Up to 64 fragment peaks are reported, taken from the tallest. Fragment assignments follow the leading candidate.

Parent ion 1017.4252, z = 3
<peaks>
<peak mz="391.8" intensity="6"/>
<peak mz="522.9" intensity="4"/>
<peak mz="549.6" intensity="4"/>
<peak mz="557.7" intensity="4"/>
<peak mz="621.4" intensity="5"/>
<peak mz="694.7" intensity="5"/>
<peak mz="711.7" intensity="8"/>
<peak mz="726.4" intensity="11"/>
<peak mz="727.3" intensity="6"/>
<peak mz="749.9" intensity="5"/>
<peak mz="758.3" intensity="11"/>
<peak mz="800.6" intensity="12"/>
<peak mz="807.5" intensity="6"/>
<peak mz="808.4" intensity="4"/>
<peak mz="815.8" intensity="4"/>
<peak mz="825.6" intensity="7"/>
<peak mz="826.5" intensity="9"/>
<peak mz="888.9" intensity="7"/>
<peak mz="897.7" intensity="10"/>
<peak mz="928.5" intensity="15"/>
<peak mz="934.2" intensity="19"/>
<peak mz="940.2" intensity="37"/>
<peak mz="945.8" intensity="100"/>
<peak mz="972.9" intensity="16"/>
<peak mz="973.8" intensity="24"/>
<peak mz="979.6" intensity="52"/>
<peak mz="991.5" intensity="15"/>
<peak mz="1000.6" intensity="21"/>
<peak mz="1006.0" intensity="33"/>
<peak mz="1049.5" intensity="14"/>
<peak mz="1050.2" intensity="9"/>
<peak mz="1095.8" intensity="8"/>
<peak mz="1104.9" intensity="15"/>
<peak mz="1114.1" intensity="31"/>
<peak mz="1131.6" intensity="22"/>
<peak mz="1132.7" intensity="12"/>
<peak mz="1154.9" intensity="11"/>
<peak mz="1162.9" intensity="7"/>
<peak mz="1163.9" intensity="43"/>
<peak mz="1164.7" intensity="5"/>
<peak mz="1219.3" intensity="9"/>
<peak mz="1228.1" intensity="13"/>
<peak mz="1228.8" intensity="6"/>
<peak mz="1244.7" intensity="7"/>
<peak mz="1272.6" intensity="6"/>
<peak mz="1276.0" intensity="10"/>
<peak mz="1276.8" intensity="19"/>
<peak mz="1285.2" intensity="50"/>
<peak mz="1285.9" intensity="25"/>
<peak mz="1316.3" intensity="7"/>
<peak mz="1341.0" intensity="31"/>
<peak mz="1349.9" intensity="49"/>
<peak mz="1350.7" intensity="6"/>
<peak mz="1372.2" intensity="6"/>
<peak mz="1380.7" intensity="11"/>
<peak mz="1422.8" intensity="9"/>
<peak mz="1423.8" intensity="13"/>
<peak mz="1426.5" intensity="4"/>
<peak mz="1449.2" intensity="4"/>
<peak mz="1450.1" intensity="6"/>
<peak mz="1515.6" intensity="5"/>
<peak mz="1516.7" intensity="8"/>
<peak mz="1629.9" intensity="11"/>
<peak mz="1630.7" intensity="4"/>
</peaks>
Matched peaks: {"945.8": "y23+++", "1131.6": "y9", "800.6": "y6", "1132.7": "y9 iso1", "726.4": "b6", "758.3": "b13++", "897.7": "y14++", "1422.8": "y11", "825.6": "b7", "727.3": "b6 iso1", "807.5": "b7-H2O", "1515.6": "b13", "549.6": "y4", "522.9": "y8++"}
Hits:
- DTHENEVESTDEEIYQSEDNHQEHK(+8) (0.85)
- anything else (0.15)
Taxon: Staphylococcus aureus
Precursor neutral mass: 3049.254 Da
Order taken from the database: D1-T2, H3-E6, E8-D11, Y15-Q16, E18-D19, N20-H21, Q22-K25

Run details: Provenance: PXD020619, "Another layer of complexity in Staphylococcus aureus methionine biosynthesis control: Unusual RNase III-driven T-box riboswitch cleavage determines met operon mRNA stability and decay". organism=Staphylococcus aureus subsp. aureus str. Newman. The peptides result from digestion with trypsin. Fragments were measured at unit resolution, so match them within 0.5 m/z.